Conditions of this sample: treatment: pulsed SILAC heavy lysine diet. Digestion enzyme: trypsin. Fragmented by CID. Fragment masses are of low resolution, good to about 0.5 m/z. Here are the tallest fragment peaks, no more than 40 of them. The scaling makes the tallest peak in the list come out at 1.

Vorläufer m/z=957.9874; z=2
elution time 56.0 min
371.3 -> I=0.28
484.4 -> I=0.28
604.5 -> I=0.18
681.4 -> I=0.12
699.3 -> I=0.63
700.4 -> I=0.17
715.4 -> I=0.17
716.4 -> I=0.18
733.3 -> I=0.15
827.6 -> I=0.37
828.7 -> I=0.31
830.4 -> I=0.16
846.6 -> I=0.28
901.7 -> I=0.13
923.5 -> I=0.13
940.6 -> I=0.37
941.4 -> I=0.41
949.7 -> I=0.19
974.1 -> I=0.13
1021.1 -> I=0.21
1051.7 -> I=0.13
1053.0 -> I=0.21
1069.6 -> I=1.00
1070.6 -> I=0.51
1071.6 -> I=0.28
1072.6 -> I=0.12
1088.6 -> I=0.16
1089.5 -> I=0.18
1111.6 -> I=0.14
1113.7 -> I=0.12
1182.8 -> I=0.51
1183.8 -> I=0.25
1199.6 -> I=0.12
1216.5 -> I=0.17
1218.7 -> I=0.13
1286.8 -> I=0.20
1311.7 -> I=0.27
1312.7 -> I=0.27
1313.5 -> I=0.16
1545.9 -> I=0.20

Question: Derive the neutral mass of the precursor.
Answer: Evaluating 2 × (m/z − 1.00728) gives 1913.960 Da.

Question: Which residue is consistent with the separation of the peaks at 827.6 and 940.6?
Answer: It works out to 113.0, which fits leucine or isoleucine (L/I) (residue mass 113.1).

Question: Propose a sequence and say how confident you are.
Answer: TM(ox)QNLEIELQSQLSMK(+6) (0.99)

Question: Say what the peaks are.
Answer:
- 371.3: y3
- 484.4: y4
- 604.5: b5
- 681.4: y6-H2O
- 699.3: y6
- 700.4: y6 M+1
- 715.4: b6-H2O
- 716.4: b6-NH3
- 733.3: b6
- 827.6: y7
- 846.6: b7
- 940.6: y8
- 1051.7: y9-H2O
- 1069.6: y9
- 1070.6: y9 M+1
- 1088.6: b9
- 1182.8: y10
- 1183.8: y10 M+1
- 1199.6: b10-NH3
- 1216.5: b10
- 1311.7: y11
- 1312.7: y11 M+1

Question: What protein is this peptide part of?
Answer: Keratin, type I cytoskeletal 14 (Krt14, Q61781), residues 343 to 358 (shared; other genes: 1).

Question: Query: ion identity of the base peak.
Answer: You are looking at y9 at m/z 1069.6, which corresponds to the last 9 residues (ELQSQLSMK), charge 1+.